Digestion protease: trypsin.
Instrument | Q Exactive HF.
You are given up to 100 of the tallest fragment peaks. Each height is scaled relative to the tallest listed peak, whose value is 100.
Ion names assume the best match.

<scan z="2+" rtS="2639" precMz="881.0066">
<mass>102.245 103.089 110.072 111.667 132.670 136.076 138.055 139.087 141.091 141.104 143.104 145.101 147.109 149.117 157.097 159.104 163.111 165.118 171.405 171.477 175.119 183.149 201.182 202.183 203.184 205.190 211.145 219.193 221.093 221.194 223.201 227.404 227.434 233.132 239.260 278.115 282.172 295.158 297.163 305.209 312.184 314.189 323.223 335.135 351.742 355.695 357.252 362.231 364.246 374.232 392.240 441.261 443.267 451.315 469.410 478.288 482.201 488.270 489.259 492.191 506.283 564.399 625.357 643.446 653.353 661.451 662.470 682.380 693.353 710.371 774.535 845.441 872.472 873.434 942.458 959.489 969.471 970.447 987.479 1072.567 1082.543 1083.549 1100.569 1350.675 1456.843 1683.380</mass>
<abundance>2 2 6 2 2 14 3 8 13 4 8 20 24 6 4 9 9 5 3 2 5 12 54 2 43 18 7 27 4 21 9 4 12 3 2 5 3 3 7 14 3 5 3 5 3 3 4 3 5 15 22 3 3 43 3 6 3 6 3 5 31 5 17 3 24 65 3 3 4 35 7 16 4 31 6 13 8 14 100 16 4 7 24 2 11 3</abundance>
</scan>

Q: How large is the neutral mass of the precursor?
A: That works out to 1759.999 Da: (m/z − 1.00728) × 2.

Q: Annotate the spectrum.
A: 451.315: y1, 564.399: y2, 661.451: y3, 774.535: y4, 392.240: b1, 506.283: b2, 653.353: b3, 710.371: b4, 873.434: b5, 987.479: b6, 1100.569: b7, 488.270: b2-H2O, 489.259: b2-NH3, 693.353: b4-NH3, 969.471: b6-H2O, 970.447: b6-NH3, 1082.543: b7-H2O, 364.246: a1, 478.288: a2, 625.357: a3, 682.380: a4, 845.441: a5, 959.489: a6, 1072.567: a7, 183.149: internal-IP-CO, 211.145: internal-IP, 221.093: internal-GY, 335.135: internal-GYN, 482.201: internal-NFGY, 136.076: immonium Y, 305.209: tag ion

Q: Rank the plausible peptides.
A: [iTRAQ8plex]-SNFGYNIPLK[iTRAQ8plex] (prob. 99%)

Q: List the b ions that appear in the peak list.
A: b1, b2, b3, b4, b5, b6 and b7.

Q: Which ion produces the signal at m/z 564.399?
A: The peak at m/z 564.399 is y2: the last 2 residues (LK), charge 1+.